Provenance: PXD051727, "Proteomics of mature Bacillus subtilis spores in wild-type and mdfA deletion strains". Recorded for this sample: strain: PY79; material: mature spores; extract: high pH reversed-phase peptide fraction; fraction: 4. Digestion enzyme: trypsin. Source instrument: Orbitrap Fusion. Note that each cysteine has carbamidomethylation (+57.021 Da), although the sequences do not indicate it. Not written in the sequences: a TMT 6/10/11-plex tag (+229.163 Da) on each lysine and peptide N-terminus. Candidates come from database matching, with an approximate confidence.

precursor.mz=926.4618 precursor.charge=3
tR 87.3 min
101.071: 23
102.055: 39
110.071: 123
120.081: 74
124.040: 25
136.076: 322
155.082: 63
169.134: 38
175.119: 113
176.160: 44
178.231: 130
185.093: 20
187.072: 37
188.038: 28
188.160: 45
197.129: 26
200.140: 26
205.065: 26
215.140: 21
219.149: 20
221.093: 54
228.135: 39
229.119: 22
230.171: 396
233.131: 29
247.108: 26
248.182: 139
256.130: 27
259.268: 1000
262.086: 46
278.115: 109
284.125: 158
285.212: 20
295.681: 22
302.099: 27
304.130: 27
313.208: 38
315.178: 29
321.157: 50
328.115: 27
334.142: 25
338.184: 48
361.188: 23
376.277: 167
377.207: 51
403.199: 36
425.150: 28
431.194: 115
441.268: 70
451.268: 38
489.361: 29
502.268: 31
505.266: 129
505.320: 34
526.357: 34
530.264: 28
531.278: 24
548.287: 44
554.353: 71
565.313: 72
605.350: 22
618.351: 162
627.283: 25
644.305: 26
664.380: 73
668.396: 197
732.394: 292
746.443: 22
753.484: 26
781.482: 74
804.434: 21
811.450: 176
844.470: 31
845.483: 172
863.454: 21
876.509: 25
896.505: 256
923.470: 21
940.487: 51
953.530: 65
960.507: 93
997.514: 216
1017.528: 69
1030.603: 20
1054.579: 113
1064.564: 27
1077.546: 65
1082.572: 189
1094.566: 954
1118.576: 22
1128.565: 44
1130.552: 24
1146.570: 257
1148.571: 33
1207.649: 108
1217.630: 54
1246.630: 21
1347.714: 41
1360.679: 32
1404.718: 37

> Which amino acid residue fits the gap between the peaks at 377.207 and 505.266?
A gap of 128.059 fits glutamine (Q), residue mass 128.059.

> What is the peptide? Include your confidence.
1) M(ox)QLNLDGEYGGM(ox)LPGEFVNLYR (0.90)

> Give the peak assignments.
* 101.07 = imm Q
* 102.06 = imm E
* 120.08 = imm F
* 136.08 = imm Y
* 155.08 = internal PG
* 175.12 = y1
* 187.07 = internal GE
* 200.14 = internal LN-28
* 205.07 = internal GM(ox)
* 221.09 = internal YG
* 228.14 = internal LN
* 229.12 = internal LD
* 230.17 = tag ion
* 262.09 = internal GGM(ox)
* 278.12 = internal YGG
* 284.13 = internal PGE
* 302.10 = internal DGE
* 321.16 = y2-17
* 334.14 = internal GEF
* 338.18 = y2
* 361.19 = internal FVN
* 377.21 = b1
* 425.15 = internal YGGM(ox)
* 431.19 = internal PGEF
* 441.27 = b2-64
* 451.27 = y3
* 505.27 = b2
* 530.26 = internal PGEFV
* 548.29 = y4-17
* 554.35 = b3-64
* 565.31 = y4
* 618.35 = b3
* 644.31 = internal PGEFVN
* 664.38 = y5
* 668.40 = b4-64
* 732.39 = b4
* 781.48 = b5-64
* 811.45 = y6
* 845.48 = b5
* 896.51 = b6-64
* 923.47 = y7-17
* 940.49 = y7
* 953.53 = b7-64
* 960.51 = b6
* 997.51 = y8
* 1017.53 = b7
* 1077.55 = y9-17
* 1082.57 = b8-64
* 1094.57 = y9
* 1118.58 = a8
* 1128.57 = b8-18
* 1146.57 = b8
* 1207.65 = y10
* 1347.71 = y12-64

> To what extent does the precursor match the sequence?
By calculation the m/z is 926.4541, which means an error of +8.4 ppm.